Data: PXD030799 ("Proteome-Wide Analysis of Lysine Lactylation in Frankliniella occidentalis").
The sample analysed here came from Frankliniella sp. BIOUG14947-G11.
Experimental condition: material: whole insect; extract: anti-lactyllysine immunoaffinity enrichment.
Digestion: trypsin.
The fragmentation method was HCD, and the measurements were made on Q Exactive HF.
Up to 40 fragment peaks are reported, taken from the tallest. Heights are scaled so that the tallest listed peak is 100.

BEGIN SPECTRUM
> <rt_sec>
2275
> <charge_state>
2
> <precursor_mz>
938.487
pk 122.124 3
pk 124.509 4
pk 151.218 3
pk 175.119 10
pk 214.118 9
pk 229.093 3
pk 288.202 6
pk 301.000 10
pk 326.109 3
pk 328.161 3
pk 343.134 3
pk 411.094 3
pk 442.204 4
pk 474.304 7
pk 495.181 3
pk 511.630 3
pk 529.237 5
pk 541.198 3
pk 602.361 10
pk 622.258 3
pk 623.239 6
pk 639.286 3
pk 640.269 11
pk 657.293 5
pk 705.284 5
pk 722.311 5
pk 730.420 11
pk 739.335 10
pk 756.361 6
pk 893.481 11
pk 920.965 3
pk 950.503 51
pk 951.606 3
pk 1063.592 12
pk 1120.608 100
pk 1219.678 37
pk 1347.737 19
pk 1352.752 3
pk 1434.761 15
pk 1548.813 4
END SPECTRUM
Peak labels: y1 = 175.119; y2 = 288.202; y3 = 474.304; y4 = 602.361; y5 = 730.420; y6 = 893.481; y7 = 950.503; y8 = 1063.592; y9 = 1120.608; y10 = 1219.678; y11 = 1347.737; y12 = 1434.761; y13 = 1548.813; b2 = 214.118; b3 = 328.161; b4 = 442.204; b5 = 529.237; b6 = 657.293; b7 = 756.361; b6-H2O = 639.286; b6-NH3 = 640.269; b7-NH3 = 739.335; internal NN = 229.093; internal NNN = 343.134
Shortlist:
1) VNNNSQVGLGYQQK[Carboxymethyl]LR - 0.75